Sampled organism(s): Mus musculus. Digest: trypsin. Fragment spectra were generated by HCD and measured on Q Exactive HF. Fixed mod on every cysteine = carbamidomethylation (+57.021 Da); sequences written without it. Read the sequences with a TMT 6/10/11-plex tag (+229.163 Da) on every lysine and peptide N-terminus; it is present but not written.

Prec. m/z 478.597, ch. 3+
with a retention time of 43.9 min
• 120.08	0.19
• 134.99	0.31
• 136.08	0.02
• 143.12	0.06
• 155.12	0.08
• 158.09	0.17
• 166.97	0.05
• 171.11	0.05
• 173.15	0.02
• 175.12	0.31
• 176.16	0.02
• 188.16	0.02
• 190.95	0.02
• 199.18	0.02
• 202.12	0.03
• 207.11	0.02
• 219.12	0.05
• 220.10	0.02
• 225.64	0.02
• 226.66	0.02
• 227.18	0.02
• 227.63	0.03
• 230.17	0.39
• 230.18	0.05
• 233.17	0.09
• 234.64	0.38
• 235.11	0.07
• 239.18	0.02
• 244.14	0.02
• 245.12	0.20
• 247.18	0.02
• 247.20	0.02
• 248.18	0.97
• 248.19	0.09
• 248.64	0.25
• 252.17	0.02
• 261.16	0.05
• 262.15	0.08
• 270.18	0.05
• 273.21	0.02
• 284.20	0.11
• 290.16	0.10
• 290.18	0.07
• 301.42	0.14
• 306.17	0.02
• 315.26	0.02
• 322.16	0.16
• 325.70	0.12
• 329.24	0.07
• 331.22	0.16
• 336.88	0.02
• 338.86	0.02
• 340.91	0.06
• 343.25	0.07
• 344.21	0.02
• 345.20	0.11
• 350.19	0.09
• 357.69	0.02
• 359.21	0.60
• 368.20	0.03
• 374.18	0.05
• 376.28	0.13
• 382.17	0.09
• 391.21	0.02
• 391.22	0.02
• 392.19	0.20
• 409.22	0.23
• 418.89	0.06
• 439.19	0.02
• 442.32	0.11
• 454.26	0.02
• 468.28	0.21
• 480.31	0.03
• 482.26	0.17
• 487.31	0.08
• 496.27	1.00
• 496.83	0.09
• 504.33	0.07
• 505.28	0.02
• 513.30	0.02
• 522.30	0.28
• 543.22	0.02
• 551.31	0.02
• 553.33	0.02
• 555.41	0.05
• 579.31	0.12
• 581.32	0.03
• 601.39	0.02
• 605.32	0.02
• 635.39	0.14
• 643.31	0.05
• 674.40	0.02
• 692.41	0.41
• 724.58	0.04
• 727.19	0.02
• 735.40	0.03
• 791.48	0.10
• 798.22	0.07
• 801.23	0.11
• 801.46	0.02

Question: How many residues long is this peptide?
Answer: 10 amino acid residues.

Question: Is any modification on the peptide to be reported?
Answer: Yes, record oxidation on M3.

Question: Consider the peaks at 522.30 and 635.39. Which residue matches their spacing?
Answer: With a residue mass of 113.08, leucine or isoleucine (L/I) matches the gap of 113.09.

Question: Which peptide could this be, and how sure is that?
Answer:
#1 EHM(ox)VGIIFSR (0.99)

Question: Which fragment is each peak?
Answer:
  120.08 Imm-F
  143.12 GI-CO internal
  158.09 y1-NH3
  171.11 GI internal
  175.12 y1
  199.18 II-CO internal
  207.11 FS-CO internal
  227.18 II internal
  230.17 intact tag
  233.17 IF-CO internal
  235.11 FS internal
  244.14 y2-H2O
  245.12 y2-NH3
  248.64 b2^2+
  261.16 IF internal
  262.15 y2
  270.18 VGI internal
  284.20 GII internal
  322.16 b3^2+
  331.22 a1
  359.21 b1
  391.21 y3-H2O
  392.19 y3-NH3
  409.22 y3
  468.28 a2
  496.27 b2
  505.28 y4-NH3
  522.30 y4
  579.31 b3-CH4SO
  635.39 y5
  643.31 b3
  674.40 y6-H2O
  692.41 y6
  735.40 b5-CH4SO
  791.48 y7

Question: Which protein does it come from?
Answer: E3 ubiquitin-protein ligase MYCBP2 (Mycbp2, Q7TPH6), residues 4021 to 4030.

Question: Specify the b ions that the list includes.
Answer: b1, b2 and b3.